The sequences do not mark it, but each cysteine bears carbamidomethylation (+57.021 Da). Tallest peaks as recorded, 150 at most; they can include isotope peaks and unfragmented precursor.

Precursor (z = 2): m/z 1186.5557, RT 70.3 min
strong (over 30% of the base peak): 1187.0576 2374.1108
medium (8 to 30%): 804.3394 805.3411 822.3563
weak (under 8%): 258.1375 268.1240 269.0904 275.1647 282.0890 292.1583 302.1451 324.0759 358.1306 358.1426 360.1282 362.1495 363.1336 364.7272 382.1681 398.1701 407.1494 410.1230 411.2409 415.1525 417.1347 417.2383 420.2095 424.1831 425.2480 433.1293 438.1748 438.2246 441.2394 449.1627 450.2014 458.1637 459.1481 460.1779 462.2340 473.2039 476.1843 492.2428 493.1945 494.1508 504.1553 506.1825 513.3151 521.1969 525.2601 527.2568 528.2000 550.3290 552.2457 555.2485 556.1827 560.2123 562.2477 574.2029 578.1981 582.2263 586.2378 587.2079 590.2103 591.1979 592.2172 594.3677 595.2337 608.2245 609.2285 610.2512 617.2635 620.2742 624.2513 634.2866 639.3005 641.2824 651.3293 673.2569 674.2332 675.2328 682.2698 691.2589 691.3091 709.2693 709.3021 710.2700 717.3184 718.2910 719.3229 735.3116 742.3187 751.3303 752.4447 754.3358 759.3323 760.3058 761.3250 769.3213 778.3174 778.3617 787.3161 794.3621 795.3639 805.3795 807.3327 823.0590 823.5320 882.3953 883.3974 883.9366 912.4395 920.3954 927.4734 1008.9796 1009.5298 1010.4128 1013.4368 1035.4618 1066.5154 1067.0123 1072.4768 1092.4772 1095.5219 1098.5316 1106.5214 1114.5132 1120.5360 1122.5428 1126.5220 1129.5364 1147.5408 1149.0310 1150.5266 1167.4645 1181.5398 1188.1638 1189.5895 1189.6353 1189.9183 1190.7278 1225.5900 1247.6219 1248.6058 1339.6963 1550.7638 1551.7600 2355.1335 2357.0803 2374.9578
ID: NAGDYSTLPDIVLMQDNSYQK
Chance of being right: 0.99
Next best: none
Calculated monoisotopic mass: 2371.1002 Da
Precursor error: -1.4 ppm
Backbone bonds with an ion: 13 of 20
Neutral mass: 2371.097 Da
Peptide ends: one end was not made by the enzyme
Peak annotations: 804.3394 = b8-H2O+; 822.3563 = b8+; 805.3411 = b8-H2O+ 13C; 709.2693 = b7+; 882.3953 = y7+; 710.2700 = b7+ 13C; 521.1969 = b5+; 691.2589 = b7-H2O+; 1551.7600 = y13+ 13C; 883.3974 = y7+ 13C; 608.2245 = b6+; 754.3358 = y6+; 1013.4368 = y8+; 1550.7638 = y13+; 609.2285 = b6+ 13C; 1129.5364 = y20++; 1126.5220 = y9+; 794.3621 = a8+; 639.3005 = y5+; 1225.5900 = y10+; 795.3639 = a8+ 13C; 525.2601 = y4+; 590.2103 = b6-H2O+; 1147.5408 = b11+; 1120.5360 = y20-H2O++; 591.1979 = b6-NH3+; 358.1306 = b4+

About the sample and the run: Proteolysis: trypsin.